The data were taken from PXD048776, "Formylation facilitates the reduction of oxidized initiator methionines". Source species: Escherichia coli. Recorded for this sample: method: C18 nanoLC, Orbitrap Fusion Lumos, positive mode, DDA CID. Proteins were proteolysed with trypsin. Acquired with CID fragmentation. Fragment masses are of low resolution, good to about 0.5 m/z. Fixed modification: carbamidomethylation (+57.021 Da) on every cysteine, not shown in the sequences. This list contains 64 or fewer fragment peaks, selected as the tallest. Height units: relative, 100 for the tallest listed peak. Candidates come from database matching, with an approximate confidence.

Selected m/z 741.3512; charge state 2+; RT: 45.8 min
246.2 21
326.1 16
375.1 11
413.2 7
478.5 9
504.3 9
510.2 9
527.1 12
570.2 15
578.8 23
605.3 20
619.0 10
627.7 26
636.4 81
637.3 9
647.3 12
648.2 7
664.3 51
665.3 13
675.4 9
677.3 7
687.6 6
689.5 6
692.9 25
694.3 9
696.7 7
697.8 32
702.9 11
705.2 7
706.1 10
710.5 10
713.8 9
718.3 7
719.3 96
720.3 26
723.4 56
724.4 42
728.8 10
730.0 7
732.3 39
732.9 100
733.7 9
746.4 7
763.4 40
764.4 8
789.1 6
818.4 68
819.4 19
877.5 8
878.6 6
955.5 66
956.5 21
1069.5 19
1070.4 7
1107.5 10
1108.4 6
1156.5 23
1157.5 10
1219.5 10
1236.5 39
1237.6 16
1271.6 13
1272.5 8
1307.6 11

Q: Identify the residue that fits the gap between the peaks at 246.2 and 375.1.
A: gap=128.9; residue=glutamate (E); residue mass=129.0

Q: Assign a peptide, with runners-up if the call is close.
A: PLDSNHVNTEEAR (confident)

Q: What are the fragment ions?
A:
| m/z | ion |
|---|---|
| 246.2 | y2 |
| 375.1 | y3 |
| 504.3 | y4 |
| 605.3 | y5 |
| 719.3 | y6 |
| 818.4 | y7 |
| 955.5 | y8 |
| 478.5 | y8^2+ |
| 1069.5 | y9 |
| 1156.5 | y10 |
| 578.8 | y10^2+ |
| 1271.6 | y11 |
| 636.4 | y11^2+ |
| 692.9 | y12^2+ |
| 326.1 | b3 |
| 413.2 | b4 |
| 527.1 | b5 |
| 664.3 | b6 |
| 763.4 | b7 |
| 877.5 | b8 |
| 1107.5 | b10 |
| 1236.5 | b11 |
| 619.0 | b11^2+ |
| 1307.6 | b12 |
| 510.2 | b5-NH3 |
| 647.3 | b6-NH3 |
| 746.4 | b7-NH3 |
| 1219.5 | b11-NH3 |
| 732.3 | precursor-H2O^2+ |
| 665.3 | b6 13C |
| 720.3 | y6 13C |
| 764.4 | b7 13C |
| 819.4 | y7 13C |
| 956.5 | y8 13C |
| 1070.4 | y9 13C |
| 1108.4 | b10 13C |
| 1157.5 | y10 13C |
| 1237.6 | b11 13C |
| 1272.5 | y11 13C |

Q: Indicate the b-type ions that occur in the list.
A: b3, b4, b5, b6, b7, b8, b10, b11 and b12.

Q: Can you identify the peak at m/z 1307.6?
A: m/z 1307.6 corresponds to b12, i.e. the first 12 residues (PLDSNHVNTEEA), charge 1+.

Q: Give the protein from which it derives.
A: Aspartate--tRNA ligase (aspS, Q8XCI7), residues 109 to 121.